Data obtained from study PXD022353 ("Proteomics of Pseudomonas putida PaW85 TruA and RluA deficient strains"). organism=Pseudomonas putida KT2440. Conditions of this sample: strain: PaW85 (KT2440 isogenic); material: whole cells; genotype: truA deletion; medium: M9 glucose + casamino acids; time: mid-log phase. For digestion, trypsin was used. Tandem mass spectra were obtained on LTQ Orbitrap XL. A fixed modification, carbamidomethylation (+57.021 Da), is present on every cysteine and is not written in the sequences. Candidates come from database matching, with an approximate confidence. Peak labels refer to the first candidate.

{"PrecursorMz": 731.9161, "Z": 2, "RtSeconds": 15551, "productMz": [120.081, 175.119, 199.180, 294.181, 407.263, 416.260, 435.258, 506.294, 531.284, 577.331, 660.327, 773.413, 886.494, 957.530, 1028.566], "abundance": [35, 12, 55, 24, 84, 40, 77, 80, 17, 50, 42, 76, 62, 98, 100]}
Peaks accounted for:
175.119 y1 +R
416.260 y4 +GLA
531.284 y5 +D
660.327 y6 +E
773.413 y7 +L
886.494 y8 +L
957.530 y9 +A
1028.566 y10 +A
435.258 b4
506.294 b5 +A
577.331 b6 +A
294.181 a3
407.263 a4
Sequence: [Gln->pyro-Glu]-QPLIAALLEDGLAR (0.99)
Modifications: cyclisation to pyroglutamate on the N-terminus | Elemental formula: C66H111N17O20 | Mass error: -1.0 ppm | Intensity explained: 89% | Bonds covered: 8 of 13 | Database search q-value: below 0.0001 | Protein's organism: Pseudomonas putida